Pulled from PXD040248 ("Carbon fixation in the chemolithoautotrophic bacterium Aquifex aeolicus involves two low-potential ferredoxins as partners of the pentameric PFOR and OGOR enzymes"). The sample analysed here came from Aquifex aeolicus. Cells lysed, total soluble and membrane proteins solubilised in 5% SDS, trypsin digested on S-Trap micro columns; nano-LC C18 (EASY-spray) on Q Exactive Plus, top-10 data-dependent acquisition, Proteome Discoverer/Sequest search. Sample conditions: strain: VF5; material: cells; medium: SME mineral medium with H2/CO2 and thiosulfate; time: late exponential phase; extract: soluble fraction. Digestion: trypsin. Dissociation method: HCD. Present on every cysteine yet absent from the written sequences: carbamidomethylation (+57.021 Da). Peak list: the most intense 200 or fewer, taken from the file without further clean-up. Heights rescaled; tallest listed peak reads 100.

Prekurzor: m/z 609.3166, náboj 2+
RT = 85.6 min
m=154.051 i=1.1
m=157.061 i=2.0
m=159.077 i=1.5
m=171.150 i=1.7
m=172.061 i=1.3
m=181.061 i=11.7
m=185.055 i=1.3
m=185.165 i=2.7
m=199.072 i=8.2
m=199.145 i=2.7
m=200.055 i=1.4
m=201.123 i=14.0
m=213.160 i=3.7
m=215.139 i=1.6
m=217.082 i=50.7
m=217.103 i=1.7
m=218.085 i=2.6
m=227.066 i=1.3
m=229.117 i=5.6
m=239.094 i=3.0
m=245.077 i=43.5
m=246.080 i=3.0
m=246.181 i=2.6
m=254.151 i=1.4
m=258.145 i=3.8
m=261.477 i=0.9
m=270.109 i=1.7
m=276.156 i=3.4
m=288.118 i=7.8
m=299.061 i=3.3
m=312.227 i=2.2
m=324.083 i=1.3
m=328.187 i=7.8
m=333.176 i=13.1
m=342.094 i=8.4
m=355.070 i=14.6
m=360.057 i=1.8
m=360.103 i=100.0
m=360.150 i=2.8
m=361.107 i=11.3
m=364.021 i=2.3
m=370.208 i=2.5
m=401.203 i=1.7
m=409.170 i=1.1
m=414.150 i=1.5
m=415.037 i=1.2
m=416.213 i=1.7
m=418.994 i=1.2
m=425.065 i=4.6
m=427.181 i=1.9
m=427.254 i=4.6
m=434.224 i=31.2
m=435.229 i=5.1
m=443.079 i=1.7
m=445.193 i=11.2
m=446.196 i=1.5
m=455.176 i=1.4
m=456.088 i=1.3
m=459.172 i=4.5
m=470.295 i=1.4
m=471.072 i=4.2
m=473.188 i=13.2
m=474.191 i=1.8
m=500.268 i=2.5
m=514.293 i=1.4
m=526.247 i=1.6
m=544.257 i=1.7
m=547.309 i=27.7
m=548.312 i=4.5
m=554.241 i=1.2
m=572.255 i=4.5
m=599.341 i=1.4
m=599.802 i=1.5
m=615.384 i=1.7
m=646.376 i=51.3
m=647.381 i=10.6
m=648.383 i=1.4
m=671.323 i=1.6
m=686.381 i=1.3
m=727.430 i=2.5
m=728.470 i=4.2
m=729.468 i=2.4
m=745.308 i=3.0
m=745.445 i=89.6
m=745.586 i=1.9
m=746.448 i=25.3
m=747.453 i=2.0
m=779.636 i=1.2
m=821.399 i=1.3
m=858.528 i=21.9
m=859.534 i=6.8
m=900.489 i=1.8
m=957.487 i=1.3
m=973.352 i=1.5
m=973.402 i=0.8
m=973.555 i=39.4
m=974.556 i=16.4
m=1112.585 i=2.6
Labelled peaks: y2 276.156, y3 333.176, y4 434.224, y5 547.309, y6 646.376, y7 745.445, y8 858.528, y9 973.555, b2 245.077, b3 360.103, b4 473.188, b5 572.255, b6 671.323, y2-H2O 258.145, y4-H2O 416.213, y7-H2O 727.430, b2-H2O 227.066, b3-H2O 342.094, b4-H2O 455.176, b5-H2O 554.241, a2 217.082, a4 445.193, a5 544.257, int TG 159.077, int VV-CO 171.150, int IV-CO 185.165, int VV 199.145, int DI-CO 201.123, int IV 213.160, int IT 215.139, int DI 229.117, int TGE-H2O 270.109, int TGE 288.118, int IVV 312.227, int DIV 328.187, int ITGE 401.203, int DIVV 427.254, a2 M+1 218.085, b2 M+1 246.080, b3 M+1 361.107, y4 M+1 435.229, a4 M+1 446.196, b4 M+1 474.191, y5 M+1 548.312, y6 M+1 647.381, y6 M+2 648.383, y7 M+1 746.448, y7 M+2 747.453, y8 M+1 859.534, y9 M+1 974.556
Matches:
  DEDIVVITGEK 0.99
Modifications: none | Molecular formula: C52H88N12O21 | Precursor error: -0.0 ppm | Matched intensity: 85% | Backbone bonds with an ion: 8 of 10 | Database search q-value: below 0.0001 | Precursor neutral mass: 1216.619 Da